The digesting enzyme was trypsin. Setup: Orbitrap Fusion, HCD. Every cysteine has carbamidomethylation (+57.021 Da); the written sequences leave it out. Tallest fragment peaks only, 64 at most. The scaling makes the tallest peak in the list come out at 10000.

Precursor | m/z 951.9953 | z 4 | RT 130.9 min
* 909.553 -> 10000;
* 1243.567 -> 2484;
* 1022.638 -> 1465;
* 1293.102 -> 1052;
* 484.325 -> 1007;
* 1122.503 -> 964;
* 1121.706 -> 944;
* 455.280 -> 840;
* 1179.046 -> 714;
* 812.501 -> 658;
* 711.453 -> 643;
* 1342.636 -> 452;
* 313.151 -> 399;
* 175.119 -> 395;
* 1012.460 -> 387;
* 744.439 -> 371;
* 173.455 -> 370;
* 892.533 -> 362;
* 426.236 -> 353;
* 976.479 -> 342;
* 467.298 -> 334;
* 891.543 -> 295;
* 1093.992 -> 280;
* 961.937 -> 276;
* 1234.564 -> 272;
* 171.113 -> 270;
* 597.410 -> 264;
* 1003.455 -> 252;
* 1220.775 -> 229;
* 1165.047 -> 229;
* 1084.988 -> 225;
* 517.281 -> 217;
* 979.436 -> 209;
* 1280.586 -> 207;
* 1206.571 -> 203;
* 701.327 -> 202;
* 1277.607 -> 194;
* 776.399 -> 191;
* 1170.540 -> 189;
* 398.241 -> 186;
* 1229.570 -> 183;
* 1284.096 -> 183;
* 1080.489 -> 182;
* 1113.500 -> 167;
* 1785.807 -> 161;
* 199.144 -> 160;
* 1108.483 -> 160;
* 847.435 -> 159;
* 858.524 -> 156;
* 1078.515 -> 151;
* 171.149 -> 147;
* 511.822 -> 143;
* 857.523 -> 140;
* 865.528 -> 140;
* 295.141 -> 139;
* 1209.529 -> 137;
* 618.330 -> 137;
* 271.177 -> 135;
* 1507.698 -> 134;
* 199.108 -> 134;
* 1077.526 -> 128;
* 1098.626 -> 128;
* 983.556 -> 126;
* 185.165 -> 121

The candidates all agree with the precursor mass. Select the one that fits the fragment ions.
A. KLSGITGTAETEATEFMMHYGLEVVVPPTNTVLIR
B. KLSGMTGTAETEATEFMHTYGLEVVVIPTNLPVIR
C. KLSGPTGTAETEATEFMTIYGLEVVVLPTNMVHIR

Answer: B, KLSGMTGTAETEATEFMHTYGLEVVVIPTNLPVIR.

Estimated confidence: 99%
Peaks accounted for: 175.119 [y1], 484.325 [y4], 597.410 [y5], 711.453 [y6], 812.501 [y7], 909.553 [y8], 455.280 [y8++], 1022.638 [y9], 511.822 [y9++], 1121.706 [y10], 1220.775 [y11], 517.281 [b5], 618.330 [b6], 776.399 [b8], 847.435 [b9], 976.479 [b10], 1077.526 [b11], 1206.571 [b12], 1277.607 [b13], 1507.698 [b15], 1785.807 [b17], 961.937 [b18++], 1012.460 [b19++], 1093.992 [b20++], 1122.503 [b21++], 1179.046 [b22++], 1243.567 [b23++], 1293.102 [b24++], 1342.636 [b25++], 271.177 [y2-NH3], 467.298 [y4-NH3], 398.241 [y7-NH3++], 892.533 [y8-NH3], 1003.455 [b19-H2O++], 1084.988 [b20-H2O++], 1113.500 [b21-H2O++], 1170.540 [b22-NH3++], 1234.564 [b23-H2O++], 1284.096 [b24-H2O++], 171.113 [internal GL], 171.149 [internal VV-CO], 199.108 [internal PT], 199.144 [internal VV], 295.141 [internal PTN-H2O], 313.151 [internal PTN], 426.236 [internal IPTN]